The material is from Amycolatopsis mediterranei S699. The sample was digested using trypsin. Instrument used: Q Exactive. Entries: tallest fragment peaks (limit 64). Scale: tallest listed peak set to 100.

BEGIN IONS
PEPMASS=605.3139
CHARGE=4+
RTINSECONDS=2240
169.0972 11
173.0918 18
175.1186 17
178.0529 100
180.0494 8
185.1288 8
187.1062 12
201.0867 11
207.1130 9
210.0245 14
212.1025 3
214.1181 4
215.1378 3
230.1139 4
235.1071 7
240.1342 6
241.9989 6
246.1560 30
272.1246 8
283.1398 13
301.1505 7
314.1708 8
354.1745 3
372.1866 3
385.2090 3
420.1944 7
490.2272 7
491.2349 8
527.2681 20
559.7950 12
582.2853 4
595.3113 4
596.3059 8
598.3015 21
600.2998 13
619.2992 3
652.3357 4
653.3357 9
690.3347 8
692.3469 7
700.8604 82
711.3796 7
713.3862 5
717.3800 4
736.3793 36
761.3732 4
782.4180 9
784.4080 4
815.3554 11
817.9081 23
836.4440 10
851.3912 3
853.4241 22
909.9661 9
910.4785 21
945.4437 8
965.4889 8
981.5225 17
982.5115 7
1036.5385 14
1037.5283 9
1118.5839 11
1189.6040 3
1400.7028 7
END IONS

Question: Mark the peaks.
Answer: 175.1186 y1 +R, 207.1130 y3++ +TH, 527.2681 y5 +GG, 598.3015 y6 +A, 711.3796 y7 +L, 782.4180 y8 +A, 910.4785 y9 +Q, 981.5225 y10 +A, 1118.5839 y11 +H, 559.7950 y11++, 1189.6040 y12 +A, 595.3113 y12++, 652.3357 y13++ +N, 1400.7028 y14 +P, 700.8604 y14++, 736.3793 y15++ +A, 817.9081 y16++ +Y, 853.4241 y17++ +A, 909.9661 y18++ +L, 187.1062 b2 +VS, 600.2998 b7, 713.3862 b8 +L, 784.4080 b9 +A, 692.3469 y14-NH3++, 965.4889 y19-H2O++, 1036.5385 y21-H2O++, 169.0972 b2-H2O, 240.1342 b3-H2O, 582.2853 b7-H2O, 173.0918 int. AE-CO, 185.1288 int. LA, 201.0867 int. AE, 212.1025 int. PN, 214.1181 int. AAA, 230.1139 int. SAA, 235.1071 int. AY, 272.1246 int. AAE, 283.1398 int. APN, 301.1505 int. SAAA, 314.1708 int. AEL, 354.1745 int. APNA, 385.2090 int. AAEL, 420.1944 int. PNAH, 491.2349 int. PNAHA

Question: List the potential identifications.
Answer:
* VSAAAAELAYAPNAHAQALAGGTHR [secure]

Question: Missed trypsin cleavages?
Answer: Count: 0.